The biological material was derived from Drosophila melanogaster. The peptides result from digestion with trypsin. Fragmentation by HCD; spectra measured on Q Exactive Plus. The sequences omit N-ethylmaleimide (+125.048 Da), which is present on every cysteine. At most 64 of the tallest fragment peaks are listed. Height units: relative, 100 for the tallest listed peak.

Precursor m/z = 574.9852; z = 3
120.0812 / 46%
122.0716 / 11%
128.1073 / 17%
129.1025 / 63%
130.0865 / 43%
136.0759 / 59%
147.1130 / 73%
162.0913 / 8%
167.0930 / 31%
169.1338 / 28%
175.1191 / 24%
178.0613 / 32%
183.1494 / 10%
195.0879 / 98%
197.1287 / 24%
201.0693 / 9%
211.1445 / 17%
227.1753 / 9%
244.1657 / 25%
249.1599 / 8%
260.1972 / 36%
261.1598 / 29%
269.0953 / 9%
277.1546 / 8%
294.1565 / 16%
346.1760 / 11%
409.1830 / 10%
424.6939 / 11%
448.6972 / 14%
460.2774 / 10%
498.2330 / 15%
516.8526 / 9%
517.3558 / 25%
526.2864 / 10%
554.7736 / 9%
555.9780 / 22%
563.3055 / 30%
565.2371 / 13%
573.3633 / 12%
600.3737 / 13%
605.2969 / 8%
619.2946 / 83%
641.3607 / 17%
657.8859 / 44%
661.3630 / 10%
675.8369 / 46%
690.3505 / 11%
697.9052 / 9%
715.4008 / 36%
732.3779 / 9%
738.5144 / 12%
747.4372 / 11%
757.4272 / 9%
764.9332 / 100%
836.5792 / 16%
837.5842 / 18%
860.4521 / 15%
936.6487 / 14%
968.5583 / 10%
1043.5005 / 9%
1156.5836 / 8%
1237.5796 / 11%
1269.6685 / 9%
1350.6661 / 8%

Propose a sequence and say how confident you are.
GHVDDRTDVLELLLK
Posterior probability: 99%

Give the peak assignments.
y1-H2O+ (129.1025); y1-NH3+ (130.0865); y1+ (147.1130); a2+ (167.0930); b2+ (195.0879); internal-LL (227.1753); y2+ (260.1972); b3+ (294.1565); b4+ (409.1830); b8++ (448.6972); b9++ (498.2330); b10++ (554.7736); y14+++ (555.9780); y10++ (600.3737); b11++ (619.2946); y11++ (657.8859); b12++ (675.8369); y12++ (715.4008); b13++ (732.3779); y13++ (764.9332); b11+ (1237.5796); b12+ (1350.6661)